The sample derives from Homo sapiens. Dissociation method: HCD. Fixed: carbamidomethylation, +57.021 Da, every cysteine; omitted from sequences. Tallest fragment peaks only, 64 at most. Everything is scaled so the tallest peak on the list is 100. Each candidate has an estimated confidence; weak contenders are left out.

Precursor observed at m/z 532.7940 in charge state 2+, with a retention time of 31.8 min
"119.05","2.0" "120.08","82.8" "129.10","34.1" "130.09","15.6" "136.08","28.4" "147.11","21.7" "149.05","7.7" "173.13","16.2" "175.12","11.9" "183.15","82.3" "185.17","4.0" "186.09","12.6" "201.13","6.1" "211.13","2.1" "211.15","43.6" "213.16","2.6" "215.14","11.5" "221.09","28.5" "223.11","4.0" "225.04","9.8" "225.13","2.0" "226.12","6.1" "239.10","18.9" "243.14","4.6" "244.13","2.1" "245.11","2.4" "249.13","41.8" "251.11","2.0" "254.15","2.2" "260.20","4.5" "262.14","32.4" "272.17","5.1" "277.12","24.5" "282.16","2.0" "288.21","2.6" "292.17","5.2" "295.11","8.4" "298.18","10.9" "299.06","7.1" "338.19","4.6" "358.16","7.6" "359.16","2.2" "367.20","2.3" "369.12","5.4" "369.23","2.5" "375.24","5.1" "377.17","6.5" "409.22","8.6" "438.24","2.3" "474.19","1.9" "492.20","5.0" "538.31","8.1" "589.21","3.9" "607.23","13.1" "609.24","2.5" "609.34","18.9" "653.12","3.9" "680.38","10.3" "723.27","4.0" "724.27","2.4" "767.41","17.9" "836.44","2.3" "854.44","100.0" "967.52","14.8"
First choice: PLSSAAYSIR [secure, 99%]
Modified residues: none; Theoretical neutral mass: 1063.5662 Da; Error: +6.8 ppm; Bond coverage: 9 of 9; From protein: Protein FAM3B (FAM3B, P58499); Measured neutral mass: 1063.573 Da; Residues the ladder does not order: none
Fragment annotation:
"119.05","2.0" [n/a] "120.08","82.8" [n/a] "129.10","34.1" [n/a] "130.09","15.6" [n/a] "136.08","28.4" [imm(Y)] "147.11","21.7" [n/a] "149.05","7.7" [n/a] "173.13","16.2" [LS-CO internal] "175.12","11.9" [y1+] "183.15","82.3" [a2+] "185.17","4.0" [n/a] "186.09","12.6" [n/a] "201.13","6.1" [LS internal] "211.13","2.1" [n/a] "211.15","43.6" [b2+] "213.16","2.6" [n/a] "215.14","11.5" [n/a] "221.09","28.5" [n/a] "223.11","4.0" [YS-CO internal] "225.04","9.8" [n/a] "225.13","2.0" [n/a] "226.12","6.1" [n/a] "239.10","18.9" [n/a] "243.14","4.6" [n/a] "244.13","2.1" [n/a] "245.11","2.4" [n/a] "249.13","41.8" [n/a] "251.11","2.0" [YS internal] "254.15","2.2" [n/a] "260.20","4.5" [n/a] "262.14","32.4" [n/a] "272.17","5.1" [n/a] "277.12","24.5" [n/a] "282.16","2.0" [n/a] "288.21","2.6" [y2+] "292.17","5.2" [n/a] "295.11","8.4" [n/a] "298.18","10.9" [b3+] "299.06","7.1" [n/a] "338.19","4.6" [n/a] "358.16","7.6" [n/a] "359.16","2.2" [n/a] "367.20","2.3" [b4-H2O+] "369.12","5.4" [n/a] "369.23","2.5" [n/a] "375.24","5.1" [y3+] "377.17","6.5" [n/a] "409.22","8.6" [n/a] "438.24","2.3" [b5-H2O+] "474.19","1.9" [n/a] "492.20","5.0" [n/a] "538.31","8.1" [y4+] "589.21","3.9" [n/a] "607.23","13.1" [n/a] "609.24","2.5" [n/a] "609.34","18.9" [y5+] "653.12","3.9" [n/a] "680.38","10.3" [y6+] "723.27","4.0" [n/a] "724.27","2.4" [n/a] "767.41","17.9" [y7+] "836.44","2.3" [y8-H2O+] "854.44","100.0" [y8+] "967.52","14.8" [y9+]